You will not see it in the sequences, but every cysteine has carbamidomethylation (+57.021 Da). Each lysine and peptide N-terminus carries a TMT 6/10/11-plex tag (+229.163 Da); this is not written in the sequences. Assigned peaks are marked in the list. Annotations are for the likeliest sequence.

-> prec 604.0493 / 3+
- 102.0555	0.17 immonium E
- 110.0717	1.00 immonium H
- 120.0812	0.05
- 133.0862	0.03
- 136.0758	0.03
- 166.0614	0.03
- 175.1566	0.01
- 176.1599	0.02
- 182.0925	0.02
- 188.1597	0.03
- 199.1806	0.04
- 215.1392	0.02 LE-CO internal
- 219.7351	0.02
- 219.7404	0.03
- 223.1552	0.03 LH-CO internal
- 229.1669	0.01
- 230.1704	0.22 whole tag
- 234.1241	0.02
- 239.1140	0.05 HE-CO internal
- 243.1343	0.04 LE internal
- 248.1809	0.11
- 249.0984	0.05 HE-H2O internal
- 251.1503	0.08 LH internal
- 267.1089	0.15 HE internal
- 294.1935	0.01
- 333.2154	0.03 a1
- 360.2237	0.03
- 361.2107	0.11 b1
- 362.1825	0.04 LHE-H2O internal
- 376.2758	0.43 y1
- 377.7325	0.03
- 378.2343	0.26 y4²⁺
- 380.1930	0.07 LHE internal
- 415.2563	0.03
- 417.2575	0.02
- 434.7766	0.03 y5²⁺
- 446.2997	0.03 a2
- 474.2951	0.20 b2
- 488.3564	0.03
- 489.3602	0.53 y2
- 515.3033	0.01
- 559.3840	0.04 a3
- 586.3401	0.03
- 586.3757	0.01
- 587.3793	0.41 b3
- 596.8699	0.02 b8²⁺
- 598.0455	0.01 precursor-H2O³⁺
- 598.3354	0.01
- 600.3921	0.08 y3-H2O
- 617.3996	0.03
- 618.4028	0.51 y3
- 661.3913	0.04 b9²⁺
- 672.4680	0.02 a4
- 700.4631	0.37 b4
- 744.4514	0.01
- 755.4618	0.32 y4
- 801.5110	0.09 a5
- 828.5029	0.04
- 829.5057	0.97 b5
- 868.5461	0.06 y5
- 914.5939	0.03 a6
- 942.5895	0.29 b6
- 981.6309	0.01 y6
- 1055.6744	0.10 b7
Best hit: MLLLEILHEIK - 99%
Mods: only the fixed ones; Chemical formula: C79[13C]8H150N16[15N]2O20S; Precursor error: +3.2 ppm; Matched intensity: 90%; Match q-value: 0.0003; Source protein: ERO1-like protein alpha (ERO1A, Q96HE7); Species: Homo sapiens

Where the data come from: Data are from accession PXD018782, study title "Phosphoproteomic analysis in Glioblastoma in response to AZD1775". The sample was obtained from Homo sapiens. The protein sample was treated with trypsin for digestion. The experiment used HCD for fragmentation.